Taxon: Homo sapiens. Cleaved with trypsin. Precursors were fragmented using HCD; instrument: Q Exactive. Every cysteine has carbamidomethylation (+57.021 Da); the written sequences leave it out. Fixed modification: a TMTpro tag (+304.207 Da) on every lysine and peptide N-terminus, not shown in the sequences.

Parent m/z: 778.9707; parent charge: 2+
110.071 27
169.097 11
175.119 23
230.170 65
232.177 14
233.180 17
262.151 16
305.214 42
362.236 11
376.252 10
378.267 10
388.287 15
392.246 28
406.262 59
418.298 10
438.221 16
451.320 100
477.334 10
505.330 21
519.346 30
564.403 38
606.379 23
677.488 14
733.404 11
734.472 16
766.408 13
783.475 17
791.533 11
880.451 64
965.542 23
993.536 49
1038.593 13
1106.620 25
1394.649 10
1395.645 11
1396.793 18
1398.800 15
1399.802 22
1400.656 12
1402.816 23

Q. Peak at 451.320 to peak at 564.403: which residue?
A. Here the gap is 113.083, a match for leucine or isoleucine (L/I) with its residue mass of 113.084.

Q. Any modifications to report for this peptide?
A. No modifications to list.

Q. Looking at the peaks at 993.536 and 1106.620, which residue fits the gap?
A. The gap is 113.084, which matches leucine or isoleucine (L/I), residue mass 113.084.

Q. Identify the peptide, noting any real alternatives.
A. TLSCNLLK
Estimated confidence: very strong

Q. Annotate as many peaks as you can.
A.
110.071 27 unknown
169.097 11 unknown
175.119 23 unknown
230.170 65 unknown
232.177 14 unknown
233.180 17 unknown
262.151 16 unknown
305.214 42 whole tag
362.236 11 unknown
376.252 10 unknown
378.267 10 a1
388.287 15 unknown
392.246 28 unknown
406.262 59 b1
418.298 10 unknown
438.221 16 unknown
451.320 100 y1
477.334 10 unknown
505.330 21 unknown
519.346 30 b2
564.403 38 y2
606.379 23 b3
677.488 14 y3
733.404 11 unknown
734.472 16 unknown
766.408 13 b4
783.475 17 unknown
791.533 11 y4
880.451 64 b5
965.542 23 a6
993.536 49 b6
1038.593 13 y6
1106.620 25 b7
1394.649 10 unknown
1395.645 11 unknown
1396.793 18 unknown
1398.800 15 unknown
1399.802 22 unknown
1400.656 12 unknown
1402.816 23 unknown

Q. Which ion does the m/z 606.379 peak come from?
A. The peak at m/z 606.379 belongs to b3, i.e. the first 3 residues (TLS), charge 1+.

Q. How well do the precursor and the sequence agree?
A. Referenced to the computed m/z of 778.9699, the error is +1.0 ppm.